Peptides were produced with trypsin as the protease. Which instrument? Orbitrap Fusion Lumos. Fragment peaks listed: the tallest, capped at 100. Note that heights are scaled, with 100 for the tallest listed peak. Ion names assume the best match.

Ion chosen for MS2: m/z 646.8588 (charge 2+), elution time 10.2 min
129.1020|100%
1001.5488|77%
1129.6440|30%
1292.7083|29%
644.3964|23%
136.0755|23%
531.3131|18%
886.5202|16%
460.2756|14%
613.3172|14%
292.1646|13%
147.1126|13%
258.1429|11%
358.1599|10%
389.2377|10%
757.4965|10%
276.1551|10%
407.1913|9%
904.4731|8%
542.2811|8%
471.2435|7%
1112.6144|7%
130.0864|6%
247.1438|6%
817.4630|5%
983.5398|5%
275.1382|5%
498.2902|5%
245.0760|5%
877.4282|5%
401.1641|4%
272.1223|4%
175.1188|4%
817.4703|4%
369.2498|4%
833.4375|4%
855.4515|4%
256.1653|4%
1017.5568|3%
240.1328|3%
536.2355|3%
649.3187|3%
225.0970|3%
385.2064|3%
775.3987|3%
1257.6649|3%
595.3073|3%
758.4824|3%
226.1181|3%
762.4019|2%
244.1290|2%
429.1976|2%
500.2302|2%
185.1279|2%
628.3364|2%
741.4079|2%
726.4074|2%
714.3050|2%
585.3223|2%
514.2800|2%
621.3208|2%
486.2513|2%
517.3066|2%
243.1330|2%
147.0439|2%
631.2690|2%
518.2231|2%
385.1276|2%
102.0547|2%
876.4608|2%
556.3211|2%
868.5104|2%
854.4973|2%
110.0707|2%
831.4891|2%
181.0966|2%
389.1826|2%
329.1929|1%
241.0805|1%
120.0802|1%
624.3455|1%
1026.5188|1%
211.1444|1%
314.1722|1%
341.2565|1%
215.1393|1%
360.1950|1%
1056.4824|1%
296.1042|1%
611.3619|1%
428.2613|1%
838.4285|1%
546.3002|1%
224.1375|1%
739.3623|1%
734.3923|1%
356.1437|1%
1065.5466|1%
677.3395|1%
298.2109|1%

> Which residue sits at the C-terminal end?
Lysine (K).

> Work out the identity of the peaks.
147.1126 = y1; 276.1551 = y2; 389.2377 = y3; 460.2756 = y4; 531.3131 = y5; 644.3964 = y6; 886.5202 = y8; 1001.5488 = y9; 1129.6440 = y10; 292.1646 = b2; 407.1913 = b3; 536.2355 = b4; 649.3187 = b5; 762.4019 = b6; 833.4375 = b7; 904.4731 = b8; 1017.5568 = b9; 129.1020 = y1-18; 130.0864 = y1-17; 258.1429 = y2-18; 868.5104 = y8-18; 983.5398 = y9-18; 1112.6144 = y10-17; 556.3211 = y10-18(2+); 275.1382 = b2-17; 389.1826 = b3-18; 518.2231 = b4-18; 621.3208 = a5; 1292.7083 = precursor; 185.1279 = int LA; 215.1393 = int EI-28; 243.1330 = int EI; 244.1290 = int KD; 245.0760 = int DE; 256.1653 = int LAA; 298.2109 = int ILA; 314.1722 = int ALE; 358.1599 = int DEI; 369.2498 = int ILAA; 385.2064 = int AALE; 471.2435 = int DEIL; 486.2513 = int KDEI; 102.0547 = E immonium; 136.0755 = Y immonium

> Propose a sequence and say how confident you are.
YKDEILAALEK [0.99]

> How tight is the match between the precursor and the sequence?
Theoretical m/z 646.8585; mass error +0.5 ppm.